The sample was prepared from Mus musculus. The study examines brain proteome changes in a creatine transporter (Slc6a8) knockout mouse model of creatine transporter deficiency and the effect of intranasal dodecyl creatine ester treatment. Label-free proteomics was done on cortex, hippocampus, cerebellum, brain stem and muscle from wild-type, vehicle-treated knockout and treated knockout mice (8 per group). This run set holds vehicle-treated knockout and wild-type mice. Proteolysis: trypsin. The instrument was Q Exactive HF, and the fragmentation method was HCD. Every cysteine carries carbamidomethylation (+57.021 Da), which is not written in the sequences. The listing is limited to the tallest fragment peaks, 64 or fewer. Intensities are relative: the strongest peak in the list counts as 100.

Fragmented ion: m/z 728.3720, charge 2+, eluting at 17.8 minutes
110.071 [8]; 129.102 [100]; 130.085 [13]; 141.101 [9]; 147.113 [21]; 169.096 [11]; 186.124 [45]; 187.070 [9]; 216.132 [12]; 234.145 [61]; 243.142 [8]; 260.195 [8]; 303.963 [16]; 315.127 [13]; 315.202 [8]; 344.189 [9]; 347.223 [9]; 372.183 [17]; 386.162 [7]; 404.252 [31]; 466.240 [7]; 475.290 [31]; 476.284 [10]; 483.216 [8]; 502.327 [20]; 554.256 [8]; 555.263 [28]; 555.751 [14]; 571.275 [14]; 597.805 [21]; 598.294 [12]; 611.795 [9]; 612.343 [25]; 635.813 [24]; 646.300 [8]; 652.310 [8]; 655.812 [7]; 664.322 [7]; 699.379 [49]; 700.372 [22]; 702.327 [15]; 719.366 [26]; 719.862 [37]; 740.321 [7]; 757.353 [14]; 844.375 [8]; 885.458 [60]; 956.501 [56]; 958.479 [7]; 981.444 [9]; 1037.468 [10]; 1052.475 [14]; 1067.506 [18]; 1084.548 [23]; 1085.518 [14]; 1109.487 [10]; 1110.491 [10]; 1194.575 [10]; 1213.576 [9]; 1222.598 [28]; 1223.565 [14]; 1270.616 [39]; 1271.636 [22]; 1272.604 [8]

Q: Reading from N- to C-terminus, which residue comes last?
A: Lysine (K).

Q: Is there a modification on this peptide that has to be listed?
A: Negative.

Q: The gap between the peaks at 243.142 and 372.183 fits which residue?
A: Gap: 129.041 | Match: glutamate (E) | Residue mass: 129.043

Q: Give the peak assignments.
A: 147.113 -> y1 +K; 234.145 -> y2 +S; 347.223 -> y3 +I; 404.252 -> y4 +G; 475.290 -> y5 +A; 612.343 -> y6 +H; 699.379 -> y7 +S; 885.458 -> y8 +W; 956.501 -> y9 +A; 1084.548 -> y10 +Q; 1213.576 -> y11 +E; 1270.616 -> y12 +G; 635.813 -> y12^2+; 186.124 -> b2 +GK; 243.142 -> b3 +G; 372.183 -> b4 +E; 571.275 -> b6 +QA; 757.353 -> b7 +W; 981.444 -> b9 +SH; 1052.475 -> b10 +A; 555.263 -> b11^2+ +G; 1222.598 -> b12 +I; 611.795 -> b12^2+; 129.102 -> y1-H2O; 130.085 -> y1-NH3; 216.132 -> y2-H2O; 1067.506 -> y10-NH3; 598.294 -> y11-H2O^2+; 169.096 -> b2-NH3; 483.216 -> b5-NH3; 554.256 -> b6-NH3; 646.300 -> b13-H2O^2+; 719.366 -> precursor-H2O^2+; 719.862 -> precursor-NH3^2+; 187.070 -> internal GE; 315.127 -> internal GEQ; 110.071 -> imm. H

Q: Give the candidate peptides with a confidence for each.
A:
1. GKGEQAWSHAGISK | firm

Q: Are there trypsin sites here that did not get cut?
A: 1 in total, after K2.

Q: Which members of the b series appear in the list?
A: b2, b3, b4, b6, b7, b9, b10, b11 and b12.

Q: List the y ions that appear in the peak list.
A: y1, y2, y3, y4, y5, y6, y7, y8, y9, y10, y11 and y12.

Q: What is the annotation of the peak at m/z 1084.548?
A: The peak at m/z 1084.548 is assigned to y10, which represents the last 10 residues (QAWSHAGISK), charge 1+.